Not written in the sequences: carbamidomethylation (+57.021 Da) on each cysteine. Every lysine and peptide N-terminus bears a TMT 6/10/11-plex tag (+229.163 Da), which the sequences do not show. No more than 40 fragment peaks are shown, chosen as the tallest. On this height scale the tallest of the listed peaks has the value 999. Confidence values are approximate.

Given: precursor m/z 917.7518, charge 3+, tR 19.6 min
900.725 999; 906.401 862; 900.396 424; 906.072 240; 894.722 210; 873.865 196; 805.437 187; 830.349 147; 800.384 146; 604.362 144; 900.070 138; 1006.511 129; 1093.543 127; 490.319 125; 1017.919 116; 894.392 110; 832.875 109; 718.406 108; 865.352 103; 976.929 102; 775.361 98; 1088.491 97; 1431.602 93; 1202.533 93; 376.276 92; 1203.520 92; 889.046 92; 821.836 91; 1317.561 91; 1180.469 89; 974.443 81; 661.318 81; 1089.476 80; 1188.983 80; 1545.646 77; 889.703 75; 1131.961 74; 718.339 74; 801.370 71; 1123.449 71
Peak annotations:
y1 376.276
y2 490.319
y3 604.362
y4 718.406
y5 805.437
y7 1006.511
y8 1093.543
y10^2+ 661.318
y11^2+ 718.339
y12^2+ 775.361
b5 800.384
b7 974.443
b8 1088.491
b9 1202.533
Suggested sequence: NNNNNSSNNNNNNSSNSNNNK
Confidence in the match: 99%
Competing matches: n/a
Error: -0.7 ppm
Backbone bonds with an ion: 13 of 20
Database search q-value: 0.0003
From protein: HECT-type E3 ubiquitin transferase (PF3D7_0826100, Q8IB94)
Residues: 7351-7371
Organism: Plasmodium falciparum
Observed mass: 2750.234 Da
Order not shown by the fragments: N1-N5, S15-N16

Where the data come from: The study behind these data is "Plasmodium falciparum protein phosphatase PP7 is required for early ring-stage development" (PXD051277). Organism: Plasmodium falciparum 3D7. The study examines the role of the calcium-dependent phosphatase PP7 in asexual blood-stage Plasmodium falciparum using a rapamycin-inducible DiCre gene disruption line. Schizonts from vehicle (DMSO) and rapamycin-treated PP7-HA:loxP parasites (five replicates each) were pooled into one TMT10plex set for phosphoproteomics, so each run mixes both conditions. The sample: strain: 3D7 DiCre PP7-HA:loxP; material: schizonts (saponin-lysed parasite pellet); medium: RPMI 1640 with Albumax II in human erythrocytes; extract: SMOAC phosphopeptide enrichment, basic reversed-phase fractionation; tmt channels: vehicle (DMSO) vs rapamycin-induced PP7 disruption, 5 each; fraction: fraction 4. Digestion protease: trypsin. Precursors were fragmented using CID; instrument: Orbitrap Eclipse.